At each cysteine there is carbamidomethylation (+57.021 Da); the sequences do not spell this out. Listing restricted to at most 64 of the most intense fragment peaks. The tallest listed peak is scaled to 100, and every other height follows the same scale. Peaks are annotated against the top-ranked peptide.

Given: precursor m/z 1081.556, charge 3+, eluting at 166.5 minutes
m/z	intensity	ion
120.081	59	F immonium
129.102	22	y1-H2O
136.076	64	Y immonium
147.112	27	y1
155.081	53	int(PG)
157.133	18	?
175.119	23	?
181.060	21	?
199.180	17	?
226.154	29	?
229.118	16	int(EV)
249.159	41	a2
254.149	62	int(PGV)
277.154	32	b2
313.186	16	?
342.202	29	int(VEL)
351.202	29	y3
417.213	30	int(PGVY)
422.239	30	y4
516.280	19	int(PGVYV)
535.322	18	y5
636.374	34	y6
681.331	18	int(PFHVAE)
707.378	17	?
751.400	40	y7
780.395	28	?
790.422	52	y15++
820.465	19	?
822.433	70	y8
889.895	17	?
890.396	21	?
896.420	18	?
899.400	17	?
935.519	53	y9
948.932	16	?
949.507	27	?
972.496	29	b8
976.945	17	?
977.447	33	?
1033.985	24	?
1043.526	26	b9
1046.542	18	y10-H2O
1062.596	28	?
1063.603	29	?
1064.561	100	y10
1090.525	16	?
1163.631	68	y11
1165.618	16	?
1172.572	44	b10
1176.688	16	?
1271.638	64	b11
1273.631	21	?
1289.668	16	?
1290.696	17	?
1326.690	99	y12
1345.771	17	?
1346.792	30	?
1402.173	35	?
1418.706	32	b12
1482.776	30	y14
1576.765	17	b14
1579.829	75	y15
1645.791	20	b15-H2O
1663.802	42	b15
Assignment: YLSQPFHVAEVFTGSPGVYVELADTLAGFK
ID confidence: 99%
Formula: C153H224N34O44
Cleavages seen: 20 of 29
Stretches of unproven order: Y1-L2, S3-V8, T13-G14, G17-V18, G28-F29

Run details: Protease: trypsin.